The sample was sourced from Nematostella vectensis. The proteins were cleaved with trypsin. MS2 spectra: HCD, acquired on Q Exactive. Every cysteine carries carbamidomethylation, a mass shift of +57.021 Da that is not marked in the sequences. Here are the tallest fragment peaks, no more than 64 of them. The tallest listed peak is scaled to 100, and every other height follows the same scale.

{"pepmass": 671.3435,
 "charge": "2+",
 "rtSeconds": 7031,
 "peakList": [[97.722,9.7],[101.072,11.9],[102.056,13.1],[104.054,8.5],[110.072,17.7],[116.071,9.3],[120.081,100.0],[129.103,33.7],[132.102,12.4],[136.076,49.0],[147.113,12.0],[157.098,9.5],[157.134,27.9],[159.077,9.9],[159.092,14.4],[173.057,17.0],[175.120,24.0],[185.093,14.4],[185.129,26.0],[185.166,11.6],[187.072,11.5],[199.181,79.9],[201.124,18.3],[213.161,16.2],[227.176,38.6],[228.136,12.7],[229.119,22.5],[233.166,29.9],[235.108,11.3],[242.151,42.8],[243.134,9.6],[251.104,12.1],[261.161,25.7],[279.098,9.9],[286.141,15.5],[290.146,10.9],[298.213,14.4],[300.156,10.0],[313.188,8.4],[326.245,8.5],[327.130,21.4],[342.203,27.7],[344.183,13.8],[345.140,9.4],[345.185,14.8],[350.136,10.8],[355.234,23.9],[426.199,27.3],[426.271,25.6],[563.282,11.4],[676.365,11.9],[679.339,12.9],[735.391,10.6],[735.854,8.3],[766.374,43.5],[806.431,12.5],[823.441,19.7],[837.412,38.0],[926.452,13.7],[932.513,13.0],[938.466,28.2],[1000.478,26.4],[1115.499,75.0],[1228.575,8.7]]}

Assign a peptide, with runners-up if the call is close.
LLDYASFLEDR (99%)

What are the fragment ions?
175.120: y1 +R, 290.146: y2 +D, 679.339: y5 +FLE, 766.374: y6 +S, 837.412: y7 +A, 1000.478: y8 +Y, 1115.499: y9 +D, 1228.575: y10 +L, 227.176: b2 +LL, 342.203: b3 +D, 199.181: a2, 350.136: int(DYA), 102.056: immonium E, 120.081: immonium F, 136.076: immonium Y

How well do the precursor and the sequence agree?
Referenced to the computed m/z of 671.3379, the error is +8.4 ppm.